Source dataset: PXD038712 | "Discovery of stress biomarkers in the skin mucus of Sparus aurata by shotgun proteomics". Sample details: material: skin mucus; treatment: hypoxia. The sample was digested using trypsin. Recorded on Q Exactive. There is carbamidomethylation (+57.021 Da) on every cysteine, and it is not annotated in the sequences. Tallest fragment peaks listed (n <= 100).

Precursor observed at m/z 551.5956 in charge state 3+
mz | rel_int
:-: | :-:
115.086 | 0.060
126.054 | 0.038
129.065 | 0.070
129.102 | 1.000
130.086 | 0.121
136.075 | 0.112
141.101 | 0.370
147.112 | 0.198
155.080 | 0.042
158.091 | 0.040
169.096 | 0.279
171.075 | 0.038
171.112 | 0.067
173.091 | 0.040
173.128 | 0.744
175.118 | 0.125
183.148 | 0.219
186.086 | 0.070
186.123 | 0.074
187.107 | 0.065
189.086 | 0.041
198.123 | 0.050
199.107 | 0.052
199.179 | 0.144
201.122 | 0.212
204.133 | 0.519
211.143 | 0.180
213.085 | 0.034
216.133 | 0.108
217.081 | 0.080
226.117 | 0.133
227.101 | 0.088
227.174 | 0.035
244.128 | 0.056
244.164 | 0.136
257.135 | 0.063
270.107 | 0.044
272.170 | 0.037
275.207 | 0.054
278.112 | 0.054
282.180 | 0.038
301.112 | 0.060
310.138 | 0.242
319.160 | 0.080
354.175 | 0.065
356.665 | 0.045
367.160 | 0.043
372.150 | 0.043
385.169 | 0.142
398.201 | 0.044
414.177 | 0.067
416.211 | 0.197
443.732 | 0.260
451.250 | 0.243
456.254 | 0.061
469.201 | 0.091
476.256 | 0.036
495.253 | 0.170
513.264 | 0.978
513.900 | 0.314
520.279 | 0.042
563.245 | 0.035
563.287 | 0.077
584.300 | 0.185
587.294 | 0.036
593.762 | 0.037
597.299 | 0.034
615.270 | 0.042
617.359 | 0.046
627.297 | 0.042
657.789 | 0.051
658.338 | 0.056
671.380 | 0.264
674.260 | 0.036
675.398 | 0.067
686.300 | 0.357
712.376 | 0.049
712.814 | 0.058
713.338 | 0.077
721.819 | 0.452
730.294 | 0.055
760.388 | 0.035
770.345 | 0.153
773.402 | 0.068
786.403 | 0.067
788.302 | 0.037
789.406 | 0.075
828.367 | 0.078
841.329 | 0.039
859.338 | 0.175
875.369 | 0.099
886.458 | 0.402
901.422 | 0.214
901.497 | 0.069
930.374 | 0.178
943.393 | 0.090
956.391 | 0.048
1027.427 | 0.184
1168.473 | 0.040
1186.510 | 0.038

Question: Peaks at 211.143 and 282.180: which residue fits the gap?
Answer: Measured gap 71.037 versus residue mass 71.037: a match to alanine (A).

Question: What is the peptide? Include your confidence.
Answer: LPAGGADKDDEAPPDGK (0.99)

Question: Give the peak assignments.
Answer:
129.102 y1-H2O
130.086 y1-NH3
147.112 y1
183.148 a2
186.086 AGG internal
186.123 y2-H2O
187.107 y2-NH3
204.133 y2
211.143 b2
226.117 PAG internal
257.135 y5(2+)
270.107 PDG internal
282.180 b3
301.112 GGAD internal
310.138 PPD internal
319.160 y3
354.175 PAGGA internal
367.160 PPDG internal
398.201 y4-H2O
416.211 y4
469.201 PAGGAD internal
495.253 y5-H2O
513.264 y5
513.900 y16(3+)
584.300 y6
593.762 y11(2+)
657.789 y13(2+)
686.300 y14(2+)
712.814 y15-H2O(2+)
713.338 y7
721.819 y15(2+)
770.345 y16(2+)
828.367 y8
943.393 y9
1186.510 y11